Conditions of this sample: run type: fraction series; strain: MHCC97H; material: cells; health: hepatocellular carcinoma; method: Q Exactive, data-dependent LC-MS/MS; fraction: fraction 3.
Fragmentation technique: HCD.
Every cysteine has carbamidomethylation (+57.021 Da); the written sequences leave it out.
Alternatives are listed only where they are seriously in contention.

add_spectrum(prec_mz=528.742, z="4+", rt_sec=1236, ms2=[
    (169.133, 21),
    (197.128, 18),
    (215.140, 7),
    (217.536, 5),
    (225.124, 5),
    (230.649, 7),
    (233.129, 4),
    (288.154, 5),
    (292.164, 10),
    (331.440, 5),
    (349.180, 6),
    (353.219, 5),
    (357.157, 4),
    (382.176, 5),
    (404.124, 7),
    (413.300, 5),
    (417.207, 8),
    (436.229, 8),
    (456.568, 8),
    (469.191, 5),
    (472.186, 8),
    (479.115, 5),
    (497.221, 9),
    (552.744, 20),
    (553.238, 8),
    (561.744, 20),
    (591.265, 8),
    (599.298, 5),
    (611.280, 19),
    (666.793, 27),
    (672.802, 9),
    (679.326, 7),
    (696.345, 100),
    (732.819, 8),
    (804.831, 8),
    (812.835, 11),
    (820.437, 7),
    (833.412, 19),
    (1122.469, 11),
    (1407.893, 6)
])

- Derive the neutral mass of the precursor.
  Neutral mass = 4 × (m/z − 1.00728) = 2110.939 Da.

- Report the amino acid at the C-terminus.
  R = arginine.

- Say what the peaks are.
  169.133,internal-PV-CO
197.128,internal-PV
292.164,b2
357.157,internal-PVC
382.176,b6²⁺
404.124,internal-CN(+0.98)Q
417.207,y6²⁺
436.229,y3
472.186,internal-PVCN(+0.98)
497.221,y7²⁺
552.744,y8-H2O²⁺
553.238,y8-NH3²⁺
561.744,y8²⁺
599.298,y4
611.280,y9²⁺
666.793,y10-NH3²⁺
679.326,y5-NH3
696.345,y5
732.819,y11²⁺
812.835,y12²⁺
833.412,y6
1122.469,y8

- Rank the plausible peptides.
  YKPVCN(+0.98)QVECHPYFNR 0.90; else YKPVCNQ(+0.98)VECHPYFNR 0.10
Localization is not certain.

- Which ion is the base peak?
  The signal at m/z 696.345 is annotated y5: the last 5 residues (PYFNR), charge 1+.